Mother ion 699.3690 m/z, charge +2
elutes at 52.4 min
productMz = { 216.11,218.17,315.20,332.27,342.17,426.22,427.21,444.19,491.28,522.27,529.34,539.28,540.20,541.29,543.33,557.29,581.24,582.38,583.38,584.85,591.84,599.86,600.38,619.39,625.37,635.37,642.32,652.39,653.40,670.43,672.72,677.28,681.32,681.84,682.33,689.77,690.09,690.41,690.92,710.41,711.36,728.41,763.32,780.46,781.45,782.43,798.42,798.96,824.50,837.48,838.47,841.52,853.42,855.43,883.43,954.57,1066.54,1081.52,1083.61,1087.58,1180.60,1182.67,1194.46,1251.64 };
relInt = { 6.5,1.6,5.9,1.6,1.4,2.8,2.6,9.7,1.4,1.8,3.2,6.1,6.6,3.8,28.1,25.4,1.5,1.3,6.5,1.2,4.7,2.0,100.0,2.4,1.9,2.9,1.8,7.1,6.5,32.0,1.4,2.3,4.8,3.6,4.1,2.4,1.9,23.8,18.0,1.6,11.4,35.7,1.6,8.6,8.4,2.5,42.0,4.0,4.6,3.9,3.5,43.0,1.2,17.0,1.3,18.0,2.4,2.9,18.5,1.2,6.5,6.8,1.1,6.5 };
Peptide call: TNVEILQGPNNAK
Est. probability: 0.99
Mods: none
Cleavages seen: 9 of 12
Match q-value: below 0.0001
Precursor neutral mass: 1396.723 Da
Order taken from the database: T1-N2, P9-N11
Peak labels: y6 at 600.38, y8 at 841.52, b7 at 798.42, y7 at 728.41, b6 at 670.43, y5 at 543.33, b5 at 557.29, precursor-18(2+) at 690.41, y10 at 1083.61, y9 at 954.57, b8 at 855.43, y7-17 at 711.36, b4 at 444.19, b7-18 at 780.46, b6-18 at 652.39, y11 at 1182.67, b5-17 at 540.20, b12 at 1251.64, b2 at 216.11, b11 at 1180.60, b5-18 at 539.28, y11(2+) at 591.84, y8-17 at 824.50, b8-18 at 837.48, a5 at 529.34, b4-18 at 426.22, y2 at 218.17

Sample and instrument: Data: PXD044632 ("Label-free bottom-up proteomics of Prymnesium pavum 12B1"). Sample species: Prymnesium parvum. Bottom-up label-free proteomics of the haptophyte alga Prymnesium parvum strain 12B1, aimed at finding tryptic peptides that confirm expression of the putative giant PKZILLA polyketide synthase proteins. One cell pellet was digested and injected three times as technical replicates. Sample details: strain: 12B1; material: lyophilized cell pellet; extract: tryptic peptides (urea/SDS lysate). Protein cleavage by trypsin. MS instrument: Orbitrap Fusion | fragmentation: CID. MS2 resolution: low (0.5 m/z tolerance).